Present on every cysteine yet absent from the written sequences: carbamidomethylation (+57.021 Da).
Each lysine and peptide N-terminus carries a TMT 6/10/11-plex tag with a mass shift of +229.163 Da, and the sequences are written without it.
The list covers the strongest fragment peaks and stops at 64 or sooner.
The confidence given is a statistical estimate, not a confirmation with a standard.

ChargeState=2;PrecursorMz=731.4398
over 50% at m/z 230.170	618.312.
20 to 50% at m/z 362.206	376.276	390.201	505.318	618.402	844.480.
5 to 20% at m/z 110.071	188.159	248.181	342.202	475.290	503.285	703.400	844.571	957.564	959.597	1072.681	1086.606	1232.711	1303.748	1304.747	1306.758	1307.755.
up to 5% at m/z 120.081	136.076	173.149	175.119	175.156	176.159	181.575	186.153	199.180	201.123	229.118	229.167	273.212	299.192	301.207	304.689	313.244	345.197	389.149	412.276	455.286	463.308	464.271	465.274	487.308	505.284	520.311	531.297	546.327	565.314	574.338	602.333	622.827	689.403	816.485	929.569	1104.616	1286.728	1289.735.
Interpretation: CIDILIEK
How sure: 99%
Elemental formula: C60[13C]8H118N12[15N]2O18S
Theoretical neutral mass: 1460.8678 Da
Cleavages seen: 6 of 7
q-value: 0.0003
Species: Mus musculus
Precursor neutral mass: 1460.865 Da
Order not shown by the fragments: none
Fragment ions: 201.12 is int. ID-CO | 229.12 is int. ID | 230.17 is cleaved tag | 342.20 is int. IDI | 362.21 is a1 | 376.28 is y1 | 390.20 is b1 | 455.29 is int. IDIL | 475.29 is a2 | 487.31 is y2-H2O | 503.29 is b2 | 505.32 is y2 | 618.31 is b3 | 618.40 is y3 | 816.49 is a5 | 844.48 is b5 | 844.57 is y5 | 929.57 is a6 | 957.56 is b6 | 959.60 is y6 | 1072.68 is y7 | 1086.61 is b7

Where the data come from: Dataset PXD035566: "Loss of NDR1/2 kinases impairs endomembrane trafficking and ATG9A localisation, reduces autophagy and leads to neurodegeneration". The sample was taken from Mus musculus. Recorded for this sample: strain: C57BL/6J background; material: hippocampus; time: postnatal day 20; extract: total proteome (phospho-enrichment flow-through), high-pH reversed-phase fraction; tmt mix: 5 control and 5 Ndr1/2 double knockout hippocampi; fraction: high-pH fraction 4. Digestion: trypsin. Note that the data were acquired on Orbitrap Eclipse with HCD fragmentation.